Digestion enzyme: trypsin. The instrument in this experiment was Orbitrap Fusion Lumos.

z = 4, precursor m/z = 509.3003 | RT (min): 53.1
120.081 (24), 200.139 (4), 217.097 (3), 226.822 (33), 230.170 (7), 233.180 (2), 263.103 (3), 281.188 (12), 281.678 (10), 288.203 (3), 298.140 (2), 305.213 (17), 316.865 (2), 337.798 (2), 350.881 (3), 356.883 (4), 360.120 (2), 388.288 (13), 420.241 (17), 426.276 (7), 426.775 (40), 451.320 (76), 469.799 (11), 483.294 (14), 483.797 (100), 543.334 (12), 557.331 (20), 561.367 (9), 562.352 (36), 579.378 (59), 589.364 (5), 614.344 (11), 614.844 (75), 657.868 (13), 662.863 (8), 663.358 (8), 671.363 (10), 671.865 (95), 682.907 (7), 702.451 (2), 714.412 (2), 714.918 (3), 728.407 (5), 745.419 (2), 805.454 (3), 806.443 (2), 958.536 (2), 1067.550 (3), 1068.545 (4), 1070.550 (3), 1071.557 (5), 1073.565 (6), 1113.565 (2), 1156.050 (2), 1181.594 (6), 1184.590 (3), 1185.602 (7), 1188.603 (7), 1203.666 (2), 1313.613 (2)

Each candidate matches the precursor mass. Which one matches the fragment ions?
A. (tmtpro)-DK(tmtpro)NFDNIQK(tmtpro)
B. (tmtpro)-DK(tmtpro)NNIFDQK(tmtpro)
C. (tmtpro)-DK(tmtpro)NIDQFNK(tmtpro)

Option A. Matched b and y fragment ions: 9 for A, 6 for B and 4 for C.

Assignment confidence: very high
Assignments:
y1	451.320
y2	579.378
b1	420.241
b2++	426.775
b3++	483.797
b4++	557.331
b5++	614.844
b6++	671.865
b7++	728.407
y2-H2O	561.367
y2-NH3	562.352
y2-NH3++	281.678
b6-H2O++	662.863
b6-NH3++	663.358
int(FD)	263.103
immonium F	120.081
intact tag	305.213